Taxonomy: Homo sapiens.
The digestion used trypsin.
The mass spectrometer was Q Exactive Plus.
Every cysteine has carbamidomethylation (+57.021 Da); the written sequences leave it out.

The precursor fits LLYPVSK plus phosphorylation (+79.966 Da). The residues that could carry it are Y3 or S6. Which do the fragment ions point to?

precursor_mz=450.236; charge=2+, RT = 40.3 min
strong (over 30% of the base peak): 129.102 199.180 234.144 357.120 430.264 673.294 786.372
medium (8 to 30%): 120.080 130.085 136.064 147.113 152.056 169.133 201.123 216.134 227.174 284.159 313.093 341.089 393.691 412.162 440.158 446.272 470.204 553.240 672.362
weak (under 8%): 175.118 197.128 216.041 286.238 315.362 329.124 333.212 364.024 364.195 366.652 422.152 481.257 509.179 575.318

Take y2 at 234.144, y4 at 430.264 and b3 at 470.204: this evidence fits Y3 and not S6. Site assignment: Y3 (LLY[Phospho]PVSK).

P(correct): 99%
Fragment annotation:
| m/z | ion |
|---|---|
| 147.113 | y1 |
| 234.144 | y2 |
| 333.212 | y3 |
| 430.264 | y4 |
| 673.294 | y5 |
| 786.372 | y6 |
| 393.691 | y6²⁺ |
| 227.174 | b2 |
| 470.204 | b3 |
| 129.102 | y1-H2O |
| 130.085 | y1-NH3 |
| 216.134 | y2-H2O |
| 199.180 | a2 |
| 169.133 | internal PV-CO |
| 197.128 | internal PV |
| 284.159 | internal PVS |
| 313.093 | internal Y[Phospho]P-CO |
| 329.124 | internal LY[Phospho]-CO |
| 341.089 | internal Y[Phospho]P |
| 357.120 | internal LY[Phospho] |
| 440.158 | internal Y[Phospho]PV |
| 553.240 | internal LY[Phospho]PV |
| 216.041 | imm. Y(ph) |